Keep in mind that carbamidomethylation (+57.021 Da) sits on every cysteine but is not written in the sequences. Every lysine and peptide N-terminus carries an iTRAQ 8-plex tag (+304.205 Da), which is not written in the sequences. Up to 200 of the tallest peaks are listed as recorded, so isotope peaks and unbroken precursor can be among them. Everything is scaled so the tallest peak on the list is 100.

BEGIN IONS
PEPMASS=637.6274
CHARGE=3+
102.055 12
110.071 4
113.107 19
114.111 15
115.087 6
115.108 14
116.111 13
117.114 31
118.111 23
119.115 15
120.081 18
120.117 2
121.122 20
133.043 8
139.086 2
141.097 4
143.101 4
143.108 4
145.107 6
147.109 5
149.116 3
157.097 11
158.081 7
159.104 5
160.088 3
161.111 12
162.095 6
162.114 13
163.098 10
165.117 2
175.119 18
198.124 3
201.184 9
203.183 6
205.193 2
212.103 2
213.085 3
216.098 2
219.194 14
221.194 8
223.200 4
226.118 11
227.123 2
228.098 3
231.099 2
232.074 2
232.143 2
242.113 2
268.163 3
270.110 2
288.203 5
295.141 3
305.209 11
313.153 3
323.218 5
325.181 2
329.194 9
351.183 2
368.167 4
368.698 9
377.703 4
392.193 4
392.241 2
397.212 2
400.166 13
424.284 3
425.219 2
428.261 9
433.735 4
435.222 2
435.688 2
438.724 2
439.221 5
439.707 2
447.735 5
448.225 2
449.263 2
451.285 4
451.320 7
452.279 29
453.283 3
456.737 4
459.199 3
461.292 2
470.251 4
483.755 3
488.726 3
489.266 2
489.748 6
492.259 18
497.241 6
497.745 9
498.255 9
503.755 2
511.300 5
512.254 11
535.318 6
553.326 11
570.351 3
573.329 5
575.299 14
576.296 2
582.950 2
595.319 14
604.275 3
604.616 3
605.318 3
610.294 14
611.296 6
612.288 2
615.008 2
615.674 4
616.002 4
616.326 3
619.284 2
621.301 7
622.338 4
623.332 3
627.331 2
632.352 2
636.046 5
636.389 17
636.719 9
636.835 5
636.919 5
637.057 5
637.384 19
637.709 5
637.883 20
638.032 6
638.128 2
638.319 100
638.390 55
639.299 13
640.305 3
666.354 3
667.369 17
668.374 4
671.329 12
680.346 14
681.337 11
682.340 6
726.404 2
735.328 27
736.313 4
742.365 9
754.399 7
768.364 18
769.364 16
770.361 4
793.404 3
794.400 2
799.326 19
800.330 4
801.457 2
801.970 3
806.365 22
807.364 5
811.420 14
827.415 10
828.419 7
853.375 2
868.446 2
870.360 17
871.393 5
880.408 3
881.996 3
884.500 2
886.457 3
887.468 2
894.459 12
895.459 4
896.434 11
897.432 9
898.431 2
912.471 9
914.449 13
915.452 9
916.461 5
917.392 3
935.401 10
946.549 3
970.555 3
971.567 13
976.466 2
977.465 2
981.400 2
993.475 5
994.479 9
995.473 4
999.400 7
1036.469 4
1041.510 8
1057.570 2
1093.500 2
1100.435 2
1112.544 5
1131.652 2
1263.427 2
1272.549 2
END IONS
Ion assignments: 175.119 is y1 +R, 288.203 is y2 +I, 492.259 is y4 +GM[Oxidation], 639.299 is y5 +M[Oxidation], 799.326 is y6 +C, 400.166 is y6(2+), 870.360 is y7 +A, 435.688 is y7(2+), 999.400 is y8 +E, 1100.435 is y9 +T, 452.279 is b1 +F, 553.326 is b2 +T, 667.369 is b3 +N, 754.399 is b4 +S, 811.420 is b5 +G, 912.471 is b6 +T, 1041.510 is b7 +E, 1112.544 is b8 +A, 428.261 is y4-64, 575.299 is y5-64, 735.328 is y6-64, 368.167 is y6-64(2+), 806.365 is y7-64, 935.401 is y8-64, 981.400 is y8-18, 535.318 is b2-18, 793.404 is b5-18, 894.459 is b6-18, 424.284 is a1, 726.404 is a4, 102.055 is imm. E, 133.043 is imm. C(cam), 305.209 is tag ion, 113.107 is reporter, 114.111 is reporter, 115.108 is reporter, 116.111 is reporter, 117.114 is reporter, 118.111 is reporter, 119.115 is reporter, 120.117 is reporter, 121.122 is reporter, 453.283 is b1 13C, 640.305 is y5 13C, 668.374 is b3 13C, 794.400 is b5-18 13C, 800.330 is y6 13C, 807.364 is y7-64 13C, 895.459 is b6-18 13C
Suggested sequence: FTNSGTEACM[Oxidation]GM[Oxidation]IR (confidence 99%)
Chemical formula: C70[13C]7H127N22[15N]O27S3; Theoretical neutral mass: 1909.8639 Da; Precursor mass error: -1.8 ppm; Explained intensity: 36%; Cleavages seen: 12 of 13; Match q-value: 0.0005; Protein: glutamate-1-semialdehyde 2,1-aminomutase (PTTT1_LOCUS9835, A0A8J9S1V9); Residues: 98-111; Observed mass: 1909.860 Da

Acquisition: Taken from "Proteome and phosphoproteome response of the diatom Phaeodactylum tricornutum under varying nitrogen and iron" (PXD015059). The sample originates from Phaeodactylum tricornutum. Sample conditions: material: cells. The digest was prepared with trypsin. For these measurements the instrument was LTQ Orbitrap Velos.